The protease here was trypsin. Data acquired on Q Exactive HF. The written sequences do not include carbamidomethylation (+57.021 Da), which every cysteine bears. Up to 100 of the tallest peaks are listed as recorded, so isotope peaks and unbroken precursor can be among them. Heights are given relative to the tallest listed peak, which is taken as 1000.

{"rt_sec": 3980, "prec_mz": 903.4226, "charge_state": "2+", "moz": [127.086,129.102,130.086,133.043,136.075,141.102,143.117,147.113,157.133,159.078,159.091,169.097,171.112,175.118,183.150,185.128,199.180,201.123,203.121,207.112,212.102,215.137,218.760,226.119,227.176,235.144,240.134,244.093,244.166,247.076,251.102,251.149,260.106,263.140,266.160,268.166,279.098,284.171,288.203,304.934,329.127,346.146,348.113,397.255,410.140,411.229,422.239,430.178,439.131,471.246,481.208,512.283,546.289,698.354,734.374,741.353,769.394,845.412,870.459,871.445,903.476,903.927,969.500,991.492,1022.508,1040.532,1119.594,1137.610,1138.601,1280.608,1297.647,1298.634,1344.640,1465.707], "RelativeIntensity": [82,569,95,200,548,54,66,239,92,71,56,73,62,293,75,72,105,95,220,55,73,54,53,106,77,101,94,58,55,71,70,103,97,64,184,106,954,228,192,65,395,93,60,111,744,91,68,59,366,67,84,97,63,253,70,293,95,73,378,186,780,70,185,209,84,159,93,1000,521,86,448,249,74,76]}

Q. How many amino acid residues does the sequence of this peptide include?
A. 15 residues long.

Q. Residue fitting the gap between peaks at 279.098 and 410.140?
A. The spacing comes out at 131.042. That corresponds to methionine (M), residue mass 131.040.

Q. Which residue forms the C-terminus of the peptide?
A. K (lysine).

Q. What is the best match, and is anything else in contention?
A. YDMVCPAVTAWDLHK
Confidence: 0.99

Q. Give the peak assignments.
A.
y1-H2O	129.102
y1-NH3	130.086
C(cam) immonium	133.043
Y immonium	136.075
internal PA-CO	141.102
internal AV-CO	143.117
y1	147.113
W immonium	159.091
internal PA	169.097
internal AV	171.112
internal VT	201.123
internal DM	247.076
a2	251.102
internal LH	251.149
internal VC	260.106
y2-H2O	266.160
internal PAV	268.166
b2	279.098
y2	284.171
internal CPA	329.127
y3	397.255
b3	410.140
y4	512.283
y5	698.354
y6	769.394
y7	870.459
y8	969.500
y9	1040.532
y10-H2O	1119.594
y10	1137.610
y11-NH3	1280.608
y11	1297.647

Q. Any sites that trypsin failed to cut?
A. Zero missed sites.

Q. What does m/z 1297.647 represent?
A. Ion: y11. m/z: 1297.647. Corresponds to the last 11 residues (CPAVTAWDLHK), charge 1+.

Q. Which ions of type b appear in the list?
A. b2 and b3.

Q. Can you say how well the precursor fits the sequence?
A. The calculated value is m/z 903.4211, and the resulting error is +1.7 ppm.